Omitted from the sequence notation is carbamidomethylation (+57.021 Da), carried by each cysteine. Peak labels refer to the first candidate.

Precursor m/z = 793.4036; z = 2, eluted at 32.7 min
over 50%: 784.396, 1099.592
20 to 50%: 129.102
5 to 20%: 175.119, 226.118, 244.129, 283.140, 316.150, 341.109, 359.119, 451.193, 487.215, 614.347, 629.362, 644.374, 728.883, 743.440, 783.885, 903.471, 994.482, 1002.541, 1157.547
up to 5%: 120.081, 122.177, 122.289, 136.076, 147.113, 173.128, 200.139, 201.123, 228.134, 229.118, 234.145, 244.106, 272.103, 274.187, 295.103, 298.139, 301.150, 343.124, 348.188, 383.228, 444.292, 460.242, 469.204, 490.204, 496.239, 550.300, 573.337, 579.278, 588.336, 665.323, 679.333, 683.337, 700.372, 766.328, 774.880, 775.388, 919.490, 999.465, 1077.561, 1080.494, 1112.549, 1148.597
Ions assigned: 175.119: y1, 274.187: y2, 444.292: y4, 573.337: y5, 644.374: y6, 743.440: y7, 903.471: y8, 1002.541: y9, 1099.592: y10, 550.300: y10++, 614.347: y11++, 700.372: y13++, 728.883: y14++, 359.119: b4, 487.215: b5, 683.337: b7, 341.109: b4-H2O, 469.204: b5-H2O, 665.323: b7-H2O, 784.396: p-H2O++, 244.129: DK internal, 301.150: GDK internal
Candidates, best first:
  EGGDKPVCVAEAVVR [confident]
Formula: C66H112N20O23S
Monoisotopic mass: 1584.7930 Da
Observed mass: 1584.793 Da

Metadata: Proteins were subjected to digestion with trypsin. Tandem mass spectra were obtained on Orbitrap Exploris 480 by means of HCD fragmentation.